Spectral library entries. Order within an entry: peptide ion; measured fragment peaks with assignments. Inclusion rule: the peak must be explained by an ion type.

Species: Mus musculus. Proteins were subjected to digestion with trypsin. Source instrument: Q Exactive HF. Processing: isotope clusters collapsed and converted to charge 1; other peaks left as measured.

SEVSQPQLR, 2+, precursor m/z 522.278
  175.119 (11) <y1>
  187.108 (3) <VS internal>
  189.087 (38) <a2>
  216.098 (2) <SQ internal>
  217.082 (72) <b2>
  226.119 (2) <QP internal>
  288.203 (2) <y2>
  316.150 (10) <b3>
  385.172 (2) <b4-H2O>
  403.182 (3) <b4>
  496.288 (6) <y4-NH3>
  513.315 (78) <y4>
  641.372 (16) <y5>
  728.404 (100) <y6>
  827.474 (61) <y7>
Estimated probability: 99%

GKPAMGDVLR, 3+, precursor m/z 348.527
  158.092 (3) <y1-NH3>
  169.097 (23) <b2-NH3>
  173.056 (4) <GD internal>
  175.119 (52) <y1>
  186.124 (19) <b2>
  271.176 (9) <y2-NH3>
  272.124 (3) <GDV internal>
  288.203 (74) <y2>
  337.187 (25) <b4-NH3>
  354.214 (23) <b4>
  387.272 (74) <y3>
  472.187 (15) <PAMGD internal>
  502.299 (26) <y4>
  559.321 (100) <y5>
  657.304 (7) <b7>
  690.363 (9) <y6>
  761.399 (3) <y7>
Estimated probability: 99%

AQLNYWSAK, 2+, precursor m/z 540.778
  147.113 (15) <y1>
  159.092 (5) <immonium W>
  172.108 (2) <a2>
  183.076 (33) <b2-NH3>
  200.103 (63) <b2>
  201.123 (5) <y2-NH3>
  218.149 (9) <y2>
  228.134 (12) <LN internal>
  242.149 (4) <QL internal>
  250.118 (6) <NY-CO internal>
  278.113 (9) <NY internal>
  305.181 (28) <y3>
  350.150 (4) <YW internal>
  391.196 (9) <LNY internal>
  474.229 (4) <y4-NH3>
  491.261 (28) <y4>
  496.252 (8) <y8-H2O^2+>
  496.750 (9) <y8-NH3^2+>
  577.274 (8) <LNYW internal>
  654.323 (25) <y5>
  768.366 (41) <y6>
  881.450 (100) <y7>
  992.476 (20) <y8-NH3>
Estimated probability: 99%

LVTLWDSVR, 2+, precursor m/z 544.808
  159.091 (3) <immonium W>
  173.128 (3) <VT-CO internal>
  175.119 (16) <y1>
  183.113 (2) <VT-H2O internal>
  185.165 (59) <a2>
  187.107 (2) <SV internal>
  187.144 (20) <TL-CO internal>
  201.123 (11) <VT internal>
  213.159 (26) <b2>
  215.139 (6) <TL internal>
  274.187 (1) <y2>
  296.197 (7) <b3-H2O>
  314.207 (11) <b3>
  331.667 (2) <y5^2+>
  361.220 (16) <y3>
  476.246 (8) <y4>
  479.261 (5) <y8-H2O^2+>
  662.325 (67) <y5>
  775.409 (18) <y6>
  876.455 (100) <y7>
  975.522 (4) <y8>
Estimated probability: 99%

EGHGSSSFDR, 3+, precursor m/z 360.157
  147.077 (4) <SS-CO internal>
  157.061 (7) <SS-H2O internal>
  157.109 (2) <y1-H2O>
  158.093 (9) <y1-NH3>
  167.093 (2) <GH-CO internal>
  175.072 (3) <SS internal>
  175.119 (81) <y1>
  195.088 (10) <GH internal>
  207.113 (8) <SF-CO internal>
  235.108 (3) <SF internal>
  273.120 (14) <y2-NH3>
  290.146 (86) <y2>
  306.120 (26) <b3-H2O>
  363.141 (33) <b4-H2O>
  381.152 (3) <b4>
  437.215 (100) <y3>
  450.174 (19) <b5-H2O>
  524.247 (36) <y4>
  537.207 (8) <b6-H2O>
  611.276 (3) <y5>
  624.237 (3) <b7-H2O>
  642.248 (2) <b7>
  755.332 (3) <y7>
Estimated probability: 99%